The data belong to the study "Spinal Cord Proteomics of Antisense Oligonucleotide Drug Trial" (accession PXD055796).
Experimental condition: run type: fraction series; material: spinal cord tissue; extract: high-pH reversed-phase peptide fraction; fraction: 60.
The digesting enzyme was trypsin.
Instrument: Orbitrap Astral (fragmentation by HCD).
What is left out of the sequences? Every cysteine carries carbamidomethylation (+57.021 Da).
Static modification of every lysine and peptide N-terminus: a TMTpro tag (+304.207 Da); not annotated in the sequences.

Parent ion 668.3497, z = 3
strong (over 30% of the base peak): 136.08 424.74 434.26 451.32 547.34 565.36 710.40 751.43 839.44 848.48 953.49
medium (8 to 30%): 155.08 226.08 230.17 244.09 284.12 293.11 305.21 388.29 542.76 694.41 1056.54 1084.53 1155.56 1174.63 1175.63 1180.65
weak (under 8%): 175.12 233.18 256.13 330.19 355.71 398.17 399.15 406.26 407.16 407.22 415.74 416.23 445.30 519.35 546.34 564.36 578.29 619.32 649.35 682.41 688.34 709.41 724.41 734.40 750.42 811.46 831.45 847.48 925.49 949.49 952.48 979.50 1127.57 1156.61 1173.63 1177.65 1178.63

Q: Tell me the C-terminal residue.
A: K, lysine.

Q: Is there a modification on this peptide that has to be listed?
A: No, none.

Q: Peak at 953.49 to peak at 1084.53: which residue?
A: Gap of 131.04 observed, consistent with residue mass 131.04 for methionine (M).

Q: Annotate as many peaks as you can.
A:
m/z 451.32: y1
m/z 565.36: y2
m/z 694.41: y3
m/z 751.43: y4
m/z 848.48: y5
m/z 424.74: y5 2+
m/z 434.26: b1
m/z 547.34: b2
m/z 710.40: b3
m/z 839.44: b4
m/z 953.49: b5
m/z 1084.53: b6
m/z 1155.56: b7
m/z 734.40: y4-NH3
m/z 831.45: y5-NH3
m/z 415.74: y5-H2O 2+
m/z 416.23: y5-NH3 2+
m/z 406.26: a1
m/z 519.35: a2
m/z 682.41: a3
m/z 811.46: a4
m/z 1056.54: a6
m/z 1127.57: a7
m/z 155.08: internal PG
m/z 226.08: internal EN-H2O
m/z 244.09: internal EN
m/z 284.12: internal PGE
m/z 293.11: internal YE
m/z 398.17: internal PGEN
m/z 407.16: internal YEN
m/z 136.08: imm Y
m/z 305.21: intact tag

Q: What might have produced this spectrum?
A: {"EIYENMAPGENK": "confident, 99%"}

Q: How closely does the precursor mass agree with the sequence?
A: Computed m/z 668.3515, giving -2.7 ppm error.

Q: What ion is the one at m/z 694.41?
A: The m/z 694.41 peak is y3, meaning the last 3 residues (ENK), charge 1+.

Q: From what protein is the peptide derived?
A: 26S proteasome non-ATPase regulatory subunit 2 (PSMD2, Q13200), residues 108 to 119.

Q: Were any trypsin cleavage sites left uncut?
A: Missed cleavages: none.